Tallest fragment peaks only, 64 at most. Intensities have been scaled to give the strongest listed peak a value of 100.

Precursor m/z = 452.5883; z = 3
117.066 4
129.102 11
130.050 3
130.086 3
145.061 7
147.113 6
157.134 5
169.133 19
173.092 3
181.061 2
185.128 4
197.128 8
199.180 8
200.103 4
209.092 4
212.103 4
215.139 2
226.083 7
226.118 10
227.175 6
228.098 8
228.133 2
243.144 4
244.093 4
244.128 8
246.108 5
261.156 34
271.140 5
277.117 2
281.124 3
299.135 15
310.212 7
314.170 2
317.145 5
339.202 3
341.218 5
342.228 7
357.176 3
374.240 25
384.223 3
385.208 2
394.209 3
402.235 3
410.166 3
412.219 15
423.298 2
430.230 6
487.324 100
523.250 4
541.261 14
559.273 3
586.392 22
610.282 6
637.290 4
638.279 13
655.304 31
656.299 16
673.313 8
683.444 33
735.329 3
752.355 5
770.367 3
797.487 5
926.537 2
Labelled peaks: 487.324 -> y(4), 261.156 -> y(2), 683.444 -> y(6), 655.304 -> b(7)-H2O, 374.240 -> y(3), 586.392 -> y(5), 169.133 -> internal PV-CO, 412.219 -> b(5)-H2O, 299.135 -> b(4)-H2O, 541.261 -> b(6)-H2O, 129.102 -> y(1)-H2O, 197.128 -> internal PV, 228.098 -> b(3)-H2O, 244.128 -> y(2)-NH3, 199.180 -> internal LL-CO, 673.313 -> b(7), 342.228 -> y(6)++, 145.061 -> b(2), 226.083 -> internal EN-H2O, 310.212 -> internal PVL, 430.230 -> b(5), 227.175 -> internal LL, 147.113 -> y(1), 797.487 -> y(7), 341.218 -> internal LLN, 317.145 -> b(4), 246.108 -> b(3), 157.134 -> internal AL-CO, 752.355 -> b(8)-H2O, 243.144 -> y(2)-H2O, 244.093 -> internal EN, 212.103 -> internal NP, 117.066 -> a(2), 185.128 -> internal AL, 130.086 -> y(1)-NH3, 770.367 -> b(8), 402.235 -> a(5), 357.176 -> internal LEN, 173.092 -> internal TA, 559.273 -> b(6), 314.170 -> internal ALE, 926.537 -> y(8), 228.133 -> internal LN, 423.298 -> internal PVLL
Potential peptides:
#1 SGTALENPVLLNK, 0.99
PTMs: none; Theoretical neutral mass: 1354.7456 Da; Mass error: -1.9 ppm; Bond coverage: 11 of 12; Source protein: Ubiquitin-like modifier-activating enzyme ATG7 (ATG7, O95352); Residues whose order the peaks leave open: S1-G2

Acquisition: Sample source (organism): Homo sapiens. Protein cleavage by trypsin. The spectra were recorded with HCD fragmentation.